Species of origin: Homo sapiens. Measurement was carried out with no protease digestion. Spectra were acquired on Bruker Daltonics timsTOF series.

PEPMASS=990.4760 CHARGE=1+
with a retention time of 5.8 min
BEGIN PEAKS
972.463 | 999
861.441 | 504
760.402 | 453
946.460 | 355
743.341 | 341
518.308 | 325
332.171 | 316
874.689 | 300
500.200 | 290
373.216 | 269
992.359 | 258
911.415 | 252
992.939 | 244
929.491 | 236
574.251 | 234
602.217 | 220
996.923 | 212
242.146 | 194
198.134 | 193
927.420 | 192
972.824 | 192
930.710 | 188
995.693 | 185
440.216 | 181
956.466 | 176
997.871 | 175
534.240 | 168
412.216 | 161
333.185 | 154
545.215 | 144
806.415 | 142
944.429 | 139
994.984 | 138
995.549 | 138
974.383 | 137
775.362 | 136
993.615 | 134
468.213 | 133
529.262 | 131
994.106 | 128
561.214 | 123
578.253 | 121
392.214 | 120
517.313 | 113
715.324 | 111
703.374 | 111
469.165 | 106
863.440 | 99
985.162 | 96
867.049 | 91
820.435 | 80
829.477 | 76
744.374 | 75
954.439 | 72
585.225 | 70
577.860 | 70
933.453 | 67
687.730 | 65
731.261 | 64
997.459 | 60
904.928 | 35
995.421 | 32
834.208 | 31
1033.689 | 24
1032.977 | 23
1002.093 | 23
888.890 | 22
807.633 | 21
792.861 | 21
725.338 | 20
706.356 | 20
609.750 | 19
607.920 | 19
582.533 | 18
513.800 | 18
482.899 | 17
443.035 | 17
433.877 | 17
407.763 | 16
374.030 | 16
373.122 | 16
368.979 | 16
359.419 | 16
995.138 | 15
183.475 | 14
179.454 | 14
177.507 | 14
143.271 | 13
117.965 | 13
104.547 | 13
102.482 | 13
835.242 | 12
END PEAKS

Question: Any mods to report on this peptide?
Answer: Nope.

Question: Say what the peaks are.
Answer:
242.146: AGI internal
517.313: y5
545.215: b6
703.374: y7
715.324: b8
760.402: y8
861.441: y9
972.463: parent-18

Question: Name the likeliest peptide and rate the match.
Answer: ETGGEAGITR
Confidence: 0.99

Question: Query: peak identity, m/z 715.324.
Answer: m/z 715.324 = b8; the first 8 residues (ETGGEAGI), charge 1+.

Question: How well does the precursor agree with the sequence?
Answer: Theory gives m/z 990.4851; the error is then -9.2 ppm.

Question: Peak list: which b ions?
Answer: b6 and b8.

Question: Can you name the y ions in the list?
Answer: y5, y7, y8 and y9.